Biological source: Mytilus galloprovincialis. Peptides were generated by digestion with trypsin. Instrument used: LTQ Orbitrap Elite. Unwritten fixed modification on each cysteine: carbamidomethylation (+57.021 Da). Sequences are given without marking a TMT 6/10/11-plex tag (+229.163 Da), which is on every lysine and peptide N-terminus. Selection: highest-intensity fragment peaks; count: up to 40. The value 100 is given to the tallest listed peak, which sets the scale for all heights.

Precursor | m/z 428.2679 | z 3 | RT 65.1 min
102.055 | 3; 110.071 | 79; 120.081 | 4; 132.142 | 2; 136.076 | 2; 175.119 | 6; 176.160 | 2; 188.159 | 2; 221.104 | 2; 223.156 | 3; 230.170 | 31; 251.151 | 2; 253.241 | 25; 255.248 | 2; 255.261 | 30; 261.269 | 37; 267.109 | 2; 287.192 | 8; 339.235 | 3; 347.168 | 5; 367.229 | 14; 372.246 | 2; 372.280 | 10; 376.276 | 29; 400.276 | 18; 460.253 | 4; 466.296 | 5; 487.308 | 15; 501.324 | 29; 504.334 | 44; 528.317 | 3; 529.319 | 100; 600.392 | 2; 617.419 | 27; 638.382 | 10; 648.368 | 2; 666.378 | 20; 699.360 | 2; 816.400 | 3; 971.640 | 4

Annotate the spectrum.
  376.276 y1 +K
  504.334 y2 +Q
  617.419 y3 +L
  287.192 b1 +G
  400.276 b2 +L
  529.319 b3 +E
  666.378 b4 +H
  487.308 y2-NH3
  600.392 y3-NH3
  648.368 b4-H2O
  372.280 a2
  501.324 a3
  638.382 a4
  223.156 internal HL-CO
  251.151 internal HL
  267.109 internal EH
  102.055 Imm-E
  110.071 Imm-H
  230.170 cleaved tag

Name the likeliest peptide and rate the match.
1. GLEHLQK | 98%

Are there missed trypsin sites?
No missed sites.

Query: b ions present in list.
b1, b2, b3 and b4.

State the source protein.
VWFA domain-containing protein (MGAL_10B018349, A0A8B6BZC7), residues 721 to 727.

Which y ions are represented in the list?
y1, y2 and y3.